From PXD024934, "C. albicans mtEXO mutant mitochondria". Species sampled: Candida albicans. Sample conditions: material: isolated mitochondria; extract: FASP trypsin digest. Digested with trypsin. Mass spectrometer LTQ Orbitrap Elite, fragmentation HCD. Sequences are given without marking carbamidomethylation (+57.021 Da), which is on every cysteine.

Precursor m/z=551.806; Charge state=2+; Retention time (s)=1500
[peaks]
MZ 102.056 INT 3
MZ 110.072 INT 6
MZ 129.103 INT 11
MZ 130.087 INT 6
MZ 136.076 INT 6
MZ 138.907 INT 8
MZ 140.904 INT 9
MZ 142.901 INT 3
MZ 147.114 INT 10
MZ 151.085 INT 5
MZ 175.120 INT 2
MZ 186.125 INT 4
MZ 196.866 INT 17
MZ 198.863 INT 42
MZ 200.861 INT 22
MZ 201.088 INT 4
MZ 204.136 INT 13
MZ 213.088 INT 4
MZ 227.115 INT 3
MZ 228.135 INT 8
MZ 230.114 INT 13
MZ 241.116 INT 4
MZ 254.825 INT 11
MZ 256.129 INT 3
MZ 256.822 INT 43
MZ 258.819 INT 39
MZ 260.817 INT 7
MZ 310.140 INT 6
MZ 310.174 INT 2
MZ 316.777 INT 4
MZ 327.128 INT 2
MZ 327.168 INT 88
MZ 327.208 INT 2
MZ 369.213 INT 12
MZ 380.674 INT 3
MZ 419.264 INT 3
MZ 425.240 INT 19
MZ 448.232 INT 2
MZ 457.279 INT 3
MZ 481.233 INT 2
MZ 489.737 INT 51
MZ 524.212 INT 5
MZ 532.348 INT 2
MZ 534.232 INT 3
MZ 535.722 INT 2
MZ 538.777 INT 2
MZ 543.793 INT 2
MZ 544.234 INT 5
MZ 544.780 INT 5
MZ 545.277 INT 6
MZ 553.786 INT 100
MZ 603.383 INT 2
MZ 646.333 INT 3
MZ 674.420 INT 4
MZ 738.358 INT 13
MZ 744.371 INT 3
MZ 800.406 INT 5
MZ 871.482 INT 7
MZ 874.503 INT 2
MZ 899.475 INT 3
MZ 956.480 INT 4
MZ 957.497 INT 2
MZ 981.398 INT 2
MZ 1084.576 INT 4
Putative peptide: YQRPTPGVGK
Estimated confidence: 0.90
Other possibilities: -
Chemical formula: C49H79N15O14
Theoretical neutral mass: 1101.5931 Da
Explained intensity: 11%
Bond coverage: 5 of 9
Protein: ATP-dependent RNA helicase DED1 (DED1, Q5A4E2)
Protein positions: 122-131
Organism: Candida albicans
Neutral mass: 1101.597 Da
Ion assignments: y1-H2O+ = 129.103 | y1-NH3+ = 130.087 | Imm-Y = 136.076 | y1+ = 147.114 | y2-H2O+ = 186.125 | y2+ = 204.136 | b3+ = 448.232 | y5+ = 457.279 | b5+ = 646.333 | b7+ = 800.406 | a8+ = 871.482 | b8+ = 899.475